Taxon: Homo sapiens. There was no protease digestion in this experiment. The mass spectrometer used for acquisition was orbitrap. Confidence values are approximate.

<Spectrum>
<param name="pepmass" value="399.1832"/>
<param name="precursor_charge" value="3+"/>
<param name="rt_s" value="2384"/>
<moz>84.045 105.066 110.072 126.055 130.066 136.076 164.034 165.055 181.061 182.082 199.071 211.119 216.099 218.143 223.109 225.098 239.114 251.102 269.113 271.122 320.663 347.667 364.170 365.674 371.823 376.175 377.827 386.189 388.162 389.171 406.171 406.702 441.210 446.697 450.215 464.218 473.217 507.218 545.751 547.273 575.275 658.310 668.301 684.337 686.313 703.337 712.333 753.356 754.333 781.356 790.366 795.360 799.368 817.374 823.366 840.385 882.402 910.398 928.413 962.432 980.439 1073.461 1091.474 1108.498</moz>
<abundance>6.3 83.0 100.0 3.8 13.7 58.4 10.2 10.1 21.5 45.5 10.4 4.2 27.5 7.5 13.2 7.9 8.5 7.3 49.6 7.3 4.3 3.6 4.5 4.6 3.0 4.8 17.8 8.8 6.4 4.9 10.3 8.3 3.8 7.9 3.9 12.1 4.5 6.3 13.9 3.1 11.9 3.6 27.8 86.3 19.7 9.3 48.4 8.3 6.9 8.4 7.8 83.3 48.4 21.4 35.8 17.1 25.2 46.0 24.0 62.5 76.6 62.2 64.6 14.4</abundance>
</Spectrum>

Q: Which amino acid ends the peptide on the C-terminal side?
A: Tyrosine, Y.

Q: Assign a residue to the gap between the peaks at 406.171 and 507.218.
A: The spacing of 101.047 matches threonine (T), whose residue mass is 101.048.

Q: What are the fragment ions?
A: 110.072 Imm-H | 980.439 y7 | 1091.474 y8-17 | 962.432 y7-18 | 136.076 Imm-Y | 269.113 y2 | 910.398 b7-17 | 182.082 y1 | 216.099 b2 | 1108.498 y8 | 545.751 y8-18^2+ | 464.218 b7^2+ | 575.275 MRWT internal | 199.071 b2-17 | 406.171 y3 | 239.114 TH internal | 225.098 HS internal | 790.366 b6 | 251.102 y2-18 | 388.162 y3-18 | 84.045 Imm-Q-17 | 507.218 y4 | 211.119 TH-28 internal

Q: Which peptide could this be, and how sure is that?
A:
  SQMRWTHSY - 99%

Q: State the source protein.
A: Basement membrane-specific heparan sulfate proteoglycan core protein (HSPG2, P98160), residues 44 to 52.